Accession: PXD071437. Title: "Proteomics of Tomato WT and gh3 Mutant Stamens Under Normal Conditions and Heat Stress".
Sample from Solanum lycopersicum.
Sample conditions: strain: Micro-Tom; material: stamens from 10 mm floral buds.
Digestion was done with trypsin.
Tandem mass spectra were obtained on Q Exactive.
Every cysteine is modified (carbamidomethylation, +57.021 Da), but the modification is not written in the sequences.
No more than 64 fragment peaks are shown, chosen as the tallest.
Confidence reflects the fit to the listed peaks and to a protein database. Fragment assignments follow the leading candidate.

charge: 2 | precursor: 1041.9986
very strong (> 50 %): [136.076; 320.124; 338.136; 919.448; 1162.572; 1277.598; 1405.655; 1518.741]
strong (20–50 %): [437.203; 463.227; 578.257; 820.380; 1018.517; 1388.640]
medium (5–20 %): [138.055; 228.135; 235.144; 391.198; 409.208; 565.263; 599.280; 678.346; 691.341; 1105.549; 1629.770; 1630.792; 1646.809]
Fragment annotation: 136.076 imm(Y), 228.135 internal VQ, 320.124 b3-H2O, 338.136 b3, 391.198 internal YVQ, 409.208 a4, 437.203 b4, 463.227 y4, 565.263 b5, 578.257 y5, 678.346 b6, 691.341 y6, 820.380 y7, 919.448 y8, 1018.517 y9, 1105.549 y10, 1162.572 y11, 1277.598 y12, 1388.640 y13-NH3, 1405.655 y13, 1518.741 y14, 1629.770 y15-NH3, 1646.809 y15
Candidate: SSYVQLQDGSVVELDNSSR
Conf.: 99%
Molecular formula: C86H139N25O35 | Monoisotopic mass: 2081.9865 Da | Error: -1.9 ppm | Explained intensity: 95% | Cleavages seen: 13 of 18 | Protein: P-type Ca(2+) transporter (LOC101257236, A0A3Q7J1A8) | Location: 547-565 | Measured neutral mass: 2081.983 Da | Order not fixed by the main ion series: S1-Y3, N16-R19